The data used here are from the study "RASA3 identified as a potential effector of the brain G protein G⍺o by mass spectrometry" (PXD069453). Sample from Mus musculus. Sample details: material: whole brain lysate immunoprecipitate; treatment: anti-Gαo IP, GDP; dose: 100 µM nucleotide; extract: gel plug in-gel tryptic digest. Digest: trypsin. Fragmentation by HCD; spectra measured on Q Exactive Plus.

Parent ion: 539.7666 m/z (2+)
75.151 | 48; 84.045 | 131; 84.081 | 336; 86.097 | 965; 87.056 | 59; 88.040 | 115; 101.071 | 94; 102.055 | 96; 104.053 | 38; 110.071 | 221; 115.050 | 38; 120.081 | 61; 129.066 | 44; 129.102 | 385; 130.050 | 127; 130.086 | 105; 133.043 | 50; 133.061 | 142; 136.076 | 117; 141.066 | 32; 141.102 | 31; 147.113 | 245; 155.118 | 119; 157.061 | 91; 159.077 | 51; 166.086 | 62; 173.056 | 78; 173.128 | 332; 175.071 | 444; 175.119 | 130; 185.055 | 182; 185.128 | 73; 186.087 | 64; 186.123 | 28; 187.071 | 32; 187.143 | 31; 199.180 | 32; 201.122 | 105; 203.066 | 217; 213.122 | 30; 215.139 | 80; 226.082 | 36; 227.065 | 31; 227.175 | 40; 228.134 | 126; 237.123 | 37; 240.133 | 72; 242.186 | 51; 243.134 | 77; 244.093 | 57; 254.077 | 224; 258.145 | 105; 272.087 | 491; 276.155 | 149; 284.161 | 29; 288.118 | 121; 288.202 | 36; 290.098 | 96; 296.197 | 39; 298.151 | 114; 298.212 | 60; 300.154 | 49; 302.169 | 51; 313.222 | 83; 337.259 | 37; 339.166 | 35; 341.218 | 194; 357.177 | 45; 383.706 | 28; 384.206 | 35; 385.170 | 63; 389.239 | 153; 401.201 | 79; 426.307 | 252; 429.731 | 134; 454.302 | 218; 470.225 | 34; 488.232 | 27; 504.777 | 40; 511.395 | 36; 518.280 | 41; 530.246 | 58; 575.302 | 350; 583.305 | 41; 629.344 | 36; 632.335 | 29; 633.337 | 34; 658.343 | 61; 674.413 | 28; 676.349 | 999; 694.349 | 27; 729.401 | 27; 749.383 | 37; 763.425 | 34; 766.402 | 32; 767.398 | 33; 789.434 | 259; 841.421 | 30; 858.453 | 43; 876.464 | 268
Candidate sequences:
1) DSSITGELEK	99%
PTMs: none; Formula: C44H75N11O20; Calculated mass: 1077.5190 Da; Precursor mass error: -0.3 ppm; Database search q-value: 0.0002; Taxon: Mus musculus; Precursor neutral mass: 1077.519 Da; Stretches of unproven order: D1-S2
Peak annotations: {"147.113": "y1", "276.155": "y2", "389.239": "y3", "518.280": "y4", "575.302": "y5", "676.349": "y6", "789.434": "y7", "876.464": "y8", "203.066": "b2", "290.098": "b3", "129.102": "y1-H2O", "130.086": "y1-NH3", "258.145": "y2-H2O", "658.343": "y6-H2O", "858.453": "y8-H2O", "429.731": "y8-H2O++", "185.055": "b2-H2O", "272.087": "b3-H2O", "385.170": "b4-H2O", "88.040": "a1", "175.071": "a2", "141.066": "int. TG-H2O", "159.077": "int. TG", "173.128": "int. SI-CO", "187.071": "int. GE", "187.143": "int. IT-CO", "201.122": "int. SI", "215.139": "int. IT", "243.134": "int. EL", "284.161": "int. SIT-H2O", "288.118": "int. TGE", "300.154": "int. GEL", "302.169": "int. SIT", "401.201": "int. ITGE", "84.045": "immonium E-H2O", "84.081": "immonium K-NH3", "86.097": "immonium L/I", "102.055": "immonium E"}